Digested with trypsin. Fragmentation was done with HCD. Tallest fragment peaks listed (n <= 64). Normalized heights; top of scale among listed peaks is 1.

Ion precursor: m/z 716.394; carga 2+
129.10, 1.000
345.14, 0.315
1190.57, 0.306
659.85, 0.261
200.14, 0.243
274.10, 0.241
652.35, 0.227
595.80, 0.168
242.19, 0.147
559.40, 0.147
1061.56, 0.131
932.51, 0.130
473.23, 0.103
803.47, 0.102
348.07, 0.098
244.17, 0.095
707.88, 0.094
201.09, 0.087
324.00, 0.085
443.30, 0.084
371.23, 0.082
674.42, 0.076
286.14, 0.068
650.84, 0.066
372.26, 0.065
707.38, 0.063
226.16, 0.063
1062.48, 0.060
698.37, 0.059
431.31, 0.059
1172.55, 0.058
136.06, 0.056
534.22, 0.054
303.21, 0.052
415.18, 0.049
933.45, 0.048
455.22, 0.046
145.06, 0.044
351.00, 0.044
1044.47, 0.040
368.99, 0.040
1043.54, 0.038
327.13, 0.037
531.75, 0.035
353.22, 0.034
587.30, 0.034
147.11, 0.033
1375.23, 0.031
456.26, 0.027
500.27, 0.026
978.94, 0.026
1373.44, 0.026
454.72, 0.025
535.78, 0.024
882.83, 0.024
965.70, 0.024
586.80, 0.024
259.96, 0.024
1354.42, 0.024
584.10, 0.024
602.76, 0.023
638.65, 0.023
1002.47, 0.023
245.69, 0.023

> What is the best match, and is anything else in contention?
1) LKEEEEDKKRK 0.99

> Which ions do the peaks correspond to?
129.10 = y1-H2O | 147.11 = y1 | 242.19 = b2 | 303.21 = y2 | 353.22 = b3-H2O | 371.23 = b3 | 431.31 = y3 | 500.27 = b4 | 559.40 = y4 | 586.80 = y9-H2O++ | 587.30 = y9-H2O++ iso1 | 595.80 = y9++ | 650.84 = y10-H2O++ | 659.85 = y10++ | 707.38 = p-H2O++ | 707.88 = p-NH3++ | 803.47 = y6 | 932.51 = y7 | 1061.56 = y8

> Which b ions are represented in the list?
b2, b3 and b4.

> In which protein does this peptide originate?
Calreticulin (CALR, P27797), residues 367 to 377.

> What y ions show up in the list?
y1, y2, y3, y4, y6, y7, y8, y9 and y10.

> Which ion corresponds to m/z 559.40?
m/z 559.40 is y4: the last 4 residues (KKRK), charge 1+.